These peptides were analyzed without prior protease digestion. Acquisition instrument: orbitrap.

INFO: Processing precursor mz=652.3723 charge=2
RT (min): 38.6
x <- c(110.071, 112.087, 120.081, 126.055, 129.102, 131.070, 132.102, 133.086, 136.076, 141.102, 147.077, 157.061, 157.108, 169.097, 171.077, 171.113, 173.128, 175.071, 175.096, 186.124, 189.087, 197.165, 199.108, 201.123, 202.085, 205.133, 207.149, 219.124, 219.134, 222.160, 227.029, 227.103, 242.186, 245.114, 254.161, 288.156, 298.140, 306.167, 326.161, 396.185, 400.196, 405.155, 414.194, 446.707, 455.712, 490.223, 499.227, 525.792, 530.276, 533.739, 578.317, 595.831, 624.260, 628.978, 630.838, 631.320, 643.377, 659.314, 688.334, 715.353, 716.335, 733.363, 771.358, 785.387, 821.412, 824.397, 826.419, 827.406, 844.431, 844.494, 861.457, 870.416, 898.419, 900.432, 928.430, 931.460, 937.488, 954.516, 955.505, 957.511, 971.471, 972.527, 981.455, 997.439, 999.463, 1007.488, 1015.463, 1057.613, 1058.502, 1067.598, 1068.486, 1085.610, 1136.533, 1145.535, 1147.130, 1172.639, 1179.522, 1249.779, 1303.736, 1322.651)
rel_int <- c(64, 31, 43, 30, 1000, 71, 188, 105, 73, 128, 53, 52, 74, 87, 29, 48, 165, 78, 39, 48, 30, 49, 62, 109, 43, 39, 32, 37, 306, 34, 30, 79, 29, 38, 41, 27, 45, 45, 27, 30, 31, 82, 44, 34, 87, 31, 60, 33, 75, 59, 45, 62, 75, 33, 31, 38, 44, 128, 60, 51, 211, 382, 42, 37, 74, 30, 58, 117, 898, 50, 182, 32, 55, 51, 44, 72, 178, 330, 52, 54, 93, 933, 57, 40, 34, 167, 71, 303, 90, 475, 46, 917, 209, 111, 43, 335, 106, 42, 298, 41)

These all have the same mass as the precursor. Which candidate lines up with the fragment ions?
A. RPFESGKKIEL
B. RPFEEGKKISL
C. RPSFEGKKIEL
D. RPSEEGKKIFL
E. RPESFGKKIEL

B, that is, RPFEEGKKISL.

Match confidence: 99%
Marked peaks: 972.527 [b8], 1085.610 [b9], 844.431 [b7], 1067.598 [b9-H2O], 1172.639 [b10], 954.516 [b8-H2O], 219.134 [y2], 1057.613 [a9], 1303.736 [parent], 716.335 [b6], 132.102 [y1], 659.314 [b5], 827.406 [b7-NH3], 201.123 [y2-H2O], 530.276 [b4], 688.334 [internal PFEEGK], 826.419 [b7-H2O], 955.505 [b8-NH3], 186.124 [internal GK], 120.081 [immonium F], 254.161 [b2], 631.320 [a5], 525.792 [y9(2+)], 112.087 [immonium R-NH3], 242.186 [internal KI]
Looks chimeric with: APEWRNGSTSSL/2 at m/z 652.82, with 169.097 [b2], 298.140 [b3], 306.167 [y3], 821.412 [y8], 898.419 [b8], 999.463 [b9], 1007.488 [y9], 1136.533 [y10]